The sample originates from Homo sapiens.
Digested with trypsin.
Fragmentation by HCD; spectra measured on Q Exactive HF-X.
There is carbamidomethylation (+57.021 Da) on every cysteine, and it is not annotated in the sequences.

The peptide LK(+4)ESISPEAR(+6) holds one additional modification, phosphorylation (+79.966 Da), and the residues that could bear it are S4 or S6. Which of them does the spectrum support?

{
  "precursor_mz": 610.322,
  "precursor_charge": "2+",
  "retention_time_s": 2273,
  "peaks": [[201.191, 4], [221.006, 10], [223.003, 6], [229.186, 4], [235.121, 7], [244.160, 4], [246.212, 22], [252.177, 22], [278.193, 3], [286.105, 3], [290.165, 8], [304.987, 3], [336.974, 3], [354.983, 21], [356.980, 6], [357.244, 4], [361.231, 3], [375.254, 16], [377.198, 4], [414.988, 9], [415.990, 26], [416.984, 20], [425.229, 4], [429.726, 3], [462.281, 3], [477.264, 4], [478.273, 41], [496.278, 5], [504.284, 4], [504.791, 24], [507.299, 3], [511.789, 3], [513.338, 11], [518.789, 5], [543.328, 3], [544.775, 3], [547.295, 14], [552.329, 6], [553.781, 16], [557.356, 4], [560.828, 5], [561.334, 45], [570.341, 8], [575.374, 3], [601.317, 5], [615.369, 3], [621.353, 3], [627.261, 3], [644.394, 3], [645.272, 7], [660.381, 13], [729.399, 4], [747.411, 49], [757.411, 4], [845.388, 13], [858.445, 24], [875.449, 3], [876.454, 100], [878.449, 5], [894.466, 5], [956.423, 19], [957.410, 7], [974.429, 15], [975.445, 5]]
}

Putting the modification on S6 matches b5 at 575.374 and y5 at 645.272; putting it on S4 does not. Position of the modification: S6. Written out: LK(+4)ESIS(ph)PEAR(+6).

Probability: 0.99
Identified fragments:
- y8-H3PO4, 876.454
- y7-H3PO4, 747.411
- precursor-H3PO4 2+, 561.334
- y4, 478.273
- y9-H3PO4 2+, 504.791
- b2, 246.212
- y2, 252.177
- y8-H2O, 956.423
- y9 2+, 553.781
- b3, 375.254
- y8, 974.429
- y5-H3PO4, 547.295
- y6-H3PO4, 660.381
- y7, 845.388
- y5, 645.272
- y8-NH3, 957.410
- precursor-H2O 2+, 601.317
- b3-H2O, 357.244
- b2-NH3, 229.186
- b5-H2O, 557.356
- b6-H3PO4, 644.394
- y9-H2O 2+, 544.775
- b5, 575.374
- y5-H2O, 627.261